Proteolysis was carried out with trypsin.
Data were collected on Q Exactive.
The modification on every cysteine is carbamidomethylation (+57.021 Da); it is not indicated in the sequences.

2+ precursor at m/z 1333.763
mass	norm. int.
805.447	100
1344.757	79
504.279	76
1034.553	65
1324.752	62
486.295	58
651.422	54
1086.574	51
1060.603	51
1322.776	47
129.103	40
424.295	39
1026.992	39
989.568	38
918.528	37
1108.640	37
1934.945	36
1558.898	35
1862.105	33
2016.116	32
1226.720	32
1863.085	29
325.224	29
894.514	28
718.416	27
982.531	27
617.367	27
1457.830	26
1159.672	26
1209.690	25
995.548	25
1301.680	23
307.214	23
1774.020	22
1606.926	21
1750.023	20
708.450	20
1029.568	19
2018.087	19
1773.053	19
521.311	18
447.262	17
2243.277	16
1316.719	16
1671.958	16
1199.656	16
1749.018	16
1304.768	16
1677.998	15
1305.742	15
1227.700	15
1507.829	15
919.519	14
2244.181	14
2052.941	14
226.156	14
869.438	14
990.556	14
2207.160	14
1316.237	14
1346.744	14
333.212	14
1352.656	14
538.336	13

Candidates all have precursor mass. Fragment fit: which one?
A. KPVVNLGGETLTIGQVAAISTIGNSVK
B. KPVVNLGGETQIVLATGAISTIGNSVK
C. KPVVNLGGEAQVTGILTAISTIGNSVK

KPVVNLGGETLTIGQVAAISTIGNSVK (A). Tally of matched b and y ions: 30 for A, 20 for B and 18 for C.

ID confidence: 99%
Assigned peaks:
- 129.103: y1-H2O
- 226.156: b2
- 307.214: b3-H2O
- 325.224: b3
- 333.212: y3
- 424.295: b4
- 447.262: y4
- 504.279: y5
- 521.311: b5-NH3
- 538.336: b5
- 617.367: y6
- 651.422: b6
- 708.450: b7
- 718.416: y7
- 805.447: y8
- 894.514: b9
- 918.528: y9
- 989.568: y10
- 995.548: b10
- 1060.603: y11
- 1108.640: b11
- 1159.672: y12
- 1209.690: b12
- 1304.768: b13-H2O
- 1305.742: b13-NH3
- 1322.776: b13
- 1324.752: parent-H2O^2
- 1344.757: y14
- 1457.830: y15
- 1507.829: b15
- 1558.898: y16
- 1606.926: b16
- 1671.958: y17
- 1749.018: b18
- 1750.023: b18+i
- 1773.053: y18
- 1862.105: b19
- 2016.116: y21
- 2243.277: y23